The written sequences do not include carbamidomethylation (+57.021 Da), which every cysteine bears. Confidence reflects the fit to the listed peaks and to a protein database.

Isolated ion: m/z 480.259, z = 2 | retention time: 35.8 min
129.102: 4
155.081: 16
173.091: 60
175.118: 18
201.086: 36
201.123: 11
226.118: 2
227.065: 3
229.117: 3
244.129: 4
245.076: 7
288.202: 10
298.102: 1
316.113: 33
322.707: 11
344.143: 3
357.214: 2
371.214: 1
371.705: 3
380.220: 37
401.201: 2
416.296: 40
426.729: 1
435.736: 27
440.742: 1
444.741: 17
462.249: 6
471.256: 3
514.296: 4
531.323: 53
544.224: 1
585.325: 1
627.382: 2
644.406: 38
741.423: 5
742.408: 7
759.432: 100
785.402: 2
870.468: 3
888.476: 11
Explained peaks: y1+ +R 175.118; y2+ +L 288.202; y3+ +K 416.296; y4+ +D 531.323; y5+ +L 644.406; y5++ 322.707; y6+ +D 759.432; y6++ 380.220; y7+ +E 888.476; y7++ 444.741; b2+ +AE 201.086; b3+ +D 316.113; b5+ +LD 544.224; b7+ +KL 785.402; y4-NH3+ 514.296; y5-NH3+ 627.382; y6-H2O+ 741.423; y6-NH3+ 742.408; y6-H2O++ 371.214; y6-NH3++ 371.705; y7-H2O+ 870.468; y7-H2O++ 435.736; b3-H2O+ 298.102; a2+ 173.091; parent-H2O++ 471.256; internal DL-CO 201.123; internal ED-H2O 227.065; internal DL 229.117; internal DK 244.129; internal ED 245.076; internal DLD 344.143; internal LDK 357.214
Matches:
#1 AEDLDKLR (0.99)
Modified residues: none; Molecular formula: C40H70N12O15; Matched intensity: 94%; Backbone bonds with an ion: 7 of 7; Precursor neutral mass: 958.503 Da

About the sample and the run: This sample is of Homo sapiens origin. The technique used to fragment the peptides was HCD.